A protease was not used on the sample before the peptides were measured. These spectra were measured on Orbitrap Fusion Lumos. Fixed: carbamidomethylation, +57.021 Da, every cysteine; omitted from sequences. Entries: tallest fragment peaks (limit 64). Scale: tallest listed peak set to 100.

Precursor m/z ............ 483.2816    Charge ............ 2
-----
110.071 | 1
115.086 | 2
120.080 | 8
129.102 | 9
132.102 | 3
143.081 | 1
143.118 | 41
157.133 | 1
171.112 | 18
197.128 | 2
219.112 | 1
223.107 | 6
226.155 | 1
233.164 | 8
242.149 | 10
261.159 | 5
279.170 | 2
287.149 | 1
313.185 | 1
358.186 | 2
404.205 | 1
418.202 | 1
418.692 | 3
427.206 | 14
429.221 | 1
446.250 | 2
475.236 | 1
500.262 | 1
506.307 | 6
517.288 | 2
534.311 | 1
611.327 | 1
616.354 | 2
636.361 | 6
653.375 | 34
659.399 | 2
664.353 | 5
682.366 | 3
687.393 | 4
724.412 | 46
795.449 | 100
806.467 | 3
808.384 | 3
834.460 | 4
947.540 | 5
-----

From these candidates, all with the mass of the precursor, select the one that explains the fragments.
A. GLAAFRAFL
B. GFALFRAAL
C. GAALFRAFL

The answer is GLAAFRAFL, option A.

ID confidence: near certain, 99%
Ion assignments:
y1+ 132.102
y2+ 279.170
y4+ 506.307
y5+ 653.375
y6+ 724.412
y7+ 795.449
b2+ 171.112
b3+ 242.149
b4+ 313.185
b6+ 616.354
b7+ 687.393
b8+ 834.460
y2-H2O+ 261.159
a2+ 143.118
a7+ 659.399
a8+ 806.467
internal AA-CO 115.086
internal AA 143.081
internal AF 219.112
internal AAFR 446.250
imm. F 120.080